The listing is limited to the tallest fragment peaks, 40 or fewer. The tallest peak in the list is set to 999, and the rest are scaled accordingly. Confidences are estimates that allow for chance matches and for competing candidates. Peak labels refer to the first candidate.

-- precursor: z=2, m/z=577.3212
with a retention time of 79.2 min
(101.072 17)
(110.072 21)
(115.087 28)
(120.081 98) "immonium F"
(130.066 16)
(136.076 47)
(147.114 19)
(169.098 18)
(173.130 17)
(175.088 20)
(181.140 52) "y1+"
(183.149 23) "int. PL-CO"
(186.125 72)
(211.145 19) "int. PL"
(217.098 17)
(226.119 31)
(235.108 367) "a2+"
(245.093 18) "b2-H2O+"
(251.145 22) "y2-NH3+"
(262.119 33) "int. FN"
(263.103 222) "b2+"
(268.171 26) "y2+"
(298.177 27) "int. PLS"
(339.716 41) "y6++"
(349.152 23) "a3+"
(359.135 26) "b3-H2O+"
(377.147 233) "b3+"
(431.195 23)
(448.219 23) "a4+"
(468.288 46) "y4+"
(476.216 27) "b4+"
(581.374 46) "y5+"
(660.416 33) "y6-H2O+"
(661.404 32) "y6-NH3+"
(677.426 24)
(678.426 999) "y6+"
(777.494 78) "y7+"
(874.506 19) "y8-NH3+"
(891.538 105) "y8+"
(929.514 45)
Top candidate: DFNVPLSISR[+6.0201] (very strong, 99%)
Precursor mass error: +3.8 ppm; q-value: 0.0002; Order not shown by the fragments: D1-F2, S7-I8

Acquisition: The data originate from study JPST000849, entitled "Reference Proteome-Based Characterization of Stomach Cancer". The sample was obtained from Homo sapiens. Conditions of this sample: strain: SNU-16; material: cells; health: stomach cancer; fraction: fraction 6. Digestion of the proteins employed trypsin. Setup: Q Exactive, HCD.